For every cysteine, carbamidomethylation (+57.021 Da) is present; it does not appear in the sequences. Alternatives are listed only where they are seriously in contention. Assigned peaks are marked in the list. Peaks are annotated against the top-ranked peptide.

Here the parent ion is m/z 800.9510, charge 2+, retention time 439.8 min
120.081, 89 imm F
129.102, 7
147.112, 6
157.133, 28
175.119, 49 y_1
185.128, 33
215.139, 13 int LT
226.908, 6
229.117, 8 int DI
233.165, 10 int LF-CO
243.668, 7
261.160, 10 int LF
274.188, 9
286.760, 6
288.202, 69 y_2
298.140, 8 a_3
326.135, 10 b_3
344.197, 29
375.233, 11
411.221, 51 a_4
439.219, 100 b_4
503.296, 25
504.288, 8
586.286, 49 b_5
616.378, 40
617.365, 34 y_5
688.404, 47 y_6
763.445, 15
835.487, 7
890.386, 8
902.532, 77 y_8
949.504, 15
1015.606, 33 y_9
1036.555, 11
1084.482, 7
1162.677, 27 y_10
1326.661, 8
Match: (pyro)-QDVLFLTIALTDIR (99%)
PTMs: cyclisation to pyroglutamate on the N-terminus
Calculated mass: 1599.8872 Da
Intensity explained: 71%
Further peaks fit a co-eluting peptide: ALAGGGGVDVEFTGMSDAFIQTVR, 3+, precursor 800.06. Ions: b_2 185.128, y_2 274.188, y_3 375.233, y_4 503.296, y_5 616.378, y_6 763.445

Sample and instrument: Species of origin: Trichoplax sp. H2. The sample: material: whole animals. Proteins were subjected to digestion with trypsin. MS/MS on Q Exactive, fragmentation by HCD.